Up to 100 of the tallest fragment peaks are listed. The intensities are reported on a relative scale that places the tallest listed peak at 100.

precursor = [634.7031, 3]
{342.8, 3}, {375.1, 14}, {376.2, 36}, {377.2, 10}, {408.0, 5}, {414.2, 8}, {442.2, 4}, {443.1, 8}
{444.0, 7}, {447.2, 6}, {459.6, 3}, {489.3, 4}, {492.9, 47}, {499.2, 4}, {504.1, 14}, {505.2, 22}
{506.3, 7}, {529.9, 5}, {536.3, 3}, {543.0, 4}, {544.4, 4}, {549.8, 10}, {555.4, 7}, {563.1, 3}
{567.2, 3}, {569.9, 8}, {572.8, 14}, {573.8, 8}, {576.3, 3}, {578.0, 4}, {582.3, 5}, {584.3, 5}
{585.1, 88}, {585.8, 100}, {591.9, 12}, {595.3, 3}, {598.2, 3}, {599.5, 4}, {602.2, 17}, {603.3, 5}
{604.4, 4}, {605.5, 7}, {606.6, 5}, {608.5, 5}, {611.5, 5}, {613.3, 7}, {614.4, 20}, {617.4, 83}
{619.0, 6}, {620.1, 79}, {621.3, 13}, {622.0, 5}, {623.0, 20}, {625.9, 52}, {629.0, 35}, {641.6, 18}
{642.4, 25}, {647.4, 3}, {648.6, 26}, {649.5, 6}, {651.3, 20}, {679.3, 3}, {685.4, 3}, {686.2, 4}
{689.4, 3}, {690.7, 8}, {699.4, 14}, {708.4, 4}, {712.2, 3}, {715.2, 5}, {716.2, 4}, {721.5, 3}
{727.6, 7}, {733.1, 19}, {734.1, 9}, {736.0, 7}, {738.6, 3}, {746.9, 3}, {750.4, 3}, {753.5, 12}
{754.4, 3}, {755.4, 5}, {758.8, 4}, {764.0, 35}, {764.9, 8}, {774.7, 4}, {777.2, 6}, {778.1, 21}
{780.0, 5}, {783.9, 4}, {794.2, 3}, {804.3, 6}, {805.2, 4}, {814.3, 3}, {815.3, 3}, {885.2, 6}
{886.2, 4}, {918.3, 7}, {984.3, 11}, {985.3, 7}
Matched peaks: 376.2 (y1 +K[TMT6plex]), 505.2 (y2 +E), 620.1 (y3 +D), 733.1 (y4 +L), 804.3 (y5 +A), 918.3 (y6 +N), 814.3 (b5), 443.1 (b6^2 +A), 984.3 (b7 +V), 492.9 (b7^2), 549.8 (b8^2 +N), 585.1 (b9^2 +A), 641.6 (b10^2 +L), 699.4 (b11^2 +D), 764.0 (b12^2 +E), 602.2 (y3-H2O), 377.2 (y1 isotope), 506.3 (y2 isotope), 621.3 (y3 isotope), 734.1 (y4 isotope), 805.2 (y5 isotope), 985.3 (b7 isotope)
Candidate peptides:
#1 [TMT6plex]-TIEIQAVNALDEK[TMT6plex] [99%]
Chemical formula: C78[13C]8H146N18[15N]2O27 | Explained intensity: 38% | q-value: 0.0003 | Stretches of unproven order: T1-Q5

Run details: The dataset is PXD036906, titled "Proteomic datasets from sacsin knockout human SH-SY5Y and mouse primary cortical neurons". Organism of origin: Mus musculus. Proteins were digested with trypsin. Frag. method: CID. The fragment scans are low resolution (about ±0.5 m/z).